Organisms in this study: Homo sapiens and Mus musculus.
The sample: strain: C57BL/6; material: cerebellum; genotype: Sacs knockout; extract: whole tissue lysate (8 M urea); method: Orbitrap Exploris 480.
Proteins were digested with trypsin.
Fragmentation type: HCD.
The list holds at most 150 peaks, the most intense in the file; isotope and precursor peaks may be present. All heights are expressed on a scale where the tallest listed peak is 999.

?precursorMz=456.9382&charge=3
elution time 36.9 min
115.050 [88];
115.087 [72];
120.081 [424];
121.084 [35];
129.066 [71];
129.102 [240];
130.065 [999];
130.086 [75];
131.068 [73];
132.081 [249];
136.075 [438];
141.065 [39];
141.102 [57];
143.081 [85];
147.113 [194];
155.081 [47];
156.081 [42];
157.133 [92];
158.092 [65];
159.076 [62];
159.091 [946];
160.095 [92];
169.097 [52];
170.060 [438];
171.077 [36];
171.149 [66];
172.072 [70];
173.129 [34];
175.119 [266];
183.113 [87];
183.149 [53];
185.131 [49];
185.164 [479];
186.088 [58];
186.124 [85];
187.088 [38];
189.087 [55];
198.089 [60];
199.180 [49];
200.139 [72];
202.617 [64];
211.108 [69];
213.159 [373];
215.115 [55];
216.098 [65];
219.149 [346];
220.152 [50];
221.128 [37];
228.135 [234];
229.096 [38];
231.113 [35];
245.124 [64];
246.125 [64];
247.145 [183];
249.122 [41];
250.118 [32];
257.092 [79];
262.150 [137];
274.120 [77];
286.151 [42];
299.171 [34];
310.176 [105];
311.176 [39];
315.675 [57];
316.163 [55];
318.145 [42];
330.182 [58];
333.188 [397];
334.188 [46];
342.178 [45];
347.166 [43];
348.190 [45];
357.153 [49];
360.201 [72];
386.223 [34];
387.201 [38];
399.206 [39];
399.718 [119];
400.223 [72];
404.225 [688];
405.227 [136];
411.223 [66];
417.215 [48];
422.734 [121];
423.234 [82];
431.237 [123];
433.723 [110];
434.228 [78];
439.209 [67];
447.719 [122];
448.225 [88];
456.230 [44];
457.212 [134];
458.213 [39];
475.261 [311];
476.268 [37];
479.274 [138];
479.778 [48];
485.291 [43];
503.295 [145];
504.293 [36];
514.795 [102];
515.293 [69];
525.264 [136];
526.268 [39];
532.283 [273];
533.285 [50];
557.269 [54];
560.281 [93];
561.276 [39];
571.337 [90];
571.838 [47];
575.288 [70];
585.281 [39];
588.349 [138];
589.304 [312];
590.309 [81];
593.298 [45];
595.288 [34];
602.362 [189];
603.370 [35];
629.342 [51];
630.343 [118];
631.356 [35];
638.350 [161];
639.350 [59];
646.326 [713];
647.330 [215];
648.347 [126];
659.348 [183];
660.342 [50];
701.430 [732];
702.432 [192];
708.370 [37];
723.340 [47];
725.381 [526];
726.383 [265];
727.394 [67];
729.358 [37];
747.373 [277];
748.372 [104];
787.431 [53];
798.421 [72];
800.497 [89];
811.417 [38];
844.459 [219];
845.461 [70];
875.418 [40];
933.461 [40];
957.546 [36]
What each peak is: y1 +R = 175.119, y6 = 659.348, y6++ = 330.182, y7 +K = 787.431, y8 +G = 844.459, y8++ = 422.734, y9 +I = 957.546, y9++ = 479.274, y10++ +A = 514.795, y11++ +L = 571.337, b2 +LN = 228.135, y1-NH3 = 158.092, b2-NH3 = 211.108, a2 = 200.139, y8++ 13C = 423.234, y9++ 13C = 479.778, y10++ 13C = 515.293, y11++ 13C = 571.838, y8 13C = 845.461
Best match: LNLAIGKGDQALR - 0.90
Modified residues: none
Molecular formula: C59H105N19O18
Calculated mass: 1367.7885 Da
Precursor error: +3.1 ppm
Matched intensity: 10%
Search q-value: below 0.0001
Source protein: Nesprin-1 (Syne1, Q6ZWR6)
Precursor neutral mass: 1367.793 Da
Further peaks fit a co-eluting peptide: VFTSWTGGGAAASR (3+), giving b2 = 247.145, y2 = 262.150, y3 = 333.188, b3 = 348.190, y4 = 404.225, y5 = 475.261, y6 = 532.283, y7 = 589.304, y8 = 646.326, y9 = 747.373